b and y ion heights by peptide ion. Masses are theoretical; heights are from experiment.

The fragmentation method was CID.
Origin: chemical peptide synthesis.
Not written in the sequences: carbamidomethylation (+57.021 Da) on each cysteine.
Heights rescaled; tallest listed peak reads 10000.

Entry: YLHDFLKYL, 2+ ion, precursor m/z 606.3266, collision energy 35
277.155 [381] (b2+); 295.165 [3296] (y2+); 395.200 [41] (b6++); 414.214 [1259] (b3+); 423.260 [1046] (y3+); 459.248 [966] (b7++); 468.253 [10000] (y7++); 524.795 [635] (y8++);
529.241 [1031] (b4+); 536.344 [450] (y4+); 540.779 [8931] (b8++); 676.309 [756] (b5+); 683.413 [895] (y5+); 789.393 [3381] (b6+); 798.440 [1479] (y6+); 917.488 [4053] (b7+);
935.499 [1589] (y7+); 1048.583 [35] (y8+); 1080.551 [453] (b8+)

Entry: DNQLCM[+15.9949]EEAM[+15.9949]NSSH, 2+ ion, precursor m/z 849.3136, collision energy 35
230.077 [27] (b2+); 243.109 [249] (y2+); 330.141 [857] (y3+); 358.136 [2023] (b3+); 396.153 [5] (y7++); 444.184 [2174] (y4+); 471.220 [2742] (b4+); 534.192 [42] (y9++);
591.219 [3403] (y5+); 614.207 [1708] (y10++); 631.250 [1168] (b5+); 662.256 [6802] (y6+); 670.749 [844] (y11++); 734.779 [4458] (y12++); 778.286 [1164] (b6+); 791.299 [5513] (y7+);
907.328 [1222] (b7+); 920.341 [3503] (y8+); 1036.371 [2189] (b8+); 1067.377 [4902] (y9+); 1107.408 [1453] (b9+); 1227.407 [10000] (y10+); 1254.443 [1733] (b10+); 1340.492 [3931] (y11+);
1368.486 [989] (b11+); 1455.518 [555] (b12+); 1468.550 [37] (y12+); 1542.551 [217] (b13+)

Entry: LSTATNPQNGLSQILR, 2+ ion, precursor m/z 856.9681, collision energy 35
288.203 [279] (y2+); 302.171 [13] (b3+); 373.208 [82] (b4+); 401.287 [394] (y3+); 474.256 [135] (b5+); 514.796 [15] (y9++); 529.346 [497] (y4+); 563.322 [652] (y10++);
588.299 [824] (b6+); 616.378 [1775] (y5+); 620.344 [251] (y11++); 670.868 [172] (y12++); 685.352 [70] (b7+); 706.386 [320] (y13++); 729.462 [321] (y6+); 756.910 [824] (y14++);
786.483 [1575] (y7+); 800.426 [113] (y15++); 813.410 [298] (b8+); 900.526 [1097] (y8+); 927.453 [339] (b9+); 984.474 [100] (b10+); 1028.585 [324] (y9+); 1097.559 [480] (b11+);
1125.637 [10000] (y10+); 1184.591 [152] (b12+); 1239.680 [1991] (y11+); 1312.649 [215] (b13+); 1340.728 [941] (y12+); 1411.765 [113] (y13+); 1425.733 [243] (b14+); 1512.813 [25] (y14+);
1538.817 [387] (b15+); 1599.845 [1] (y15+)

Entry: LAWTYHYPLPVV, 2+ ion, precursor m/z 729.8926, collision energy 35
217.155 [42] (y2+); 314.207 [3064] (y3+); 371.208 [184] (b3+); 427.292 [177] (y4+); 468.224 [29] (b7++); 472.255 [225] (b4+); 494.269 [9] (y8++); 524.344 [315] (y5+);
573.293 [270] (b9++); 621.819 [5669] (b10++); 637.832 [1112] (y10++); 671.353 [10000] (b11++); 687.408 [363] (y6+); 772.378 [343] (b6+); 824.466 [390] (y7+); 935.441 [775] (b7+);
987.530 [734] (y8+); 1032.494 [324] (b8+); 1088.578 [681] (y9+); 1145.578 [9570] (b9+); 1242.631 [16] (b10+); 1274.657 [226] (y10+); 1341.699 [175] (b11+); 1345.694 [11] (y11+)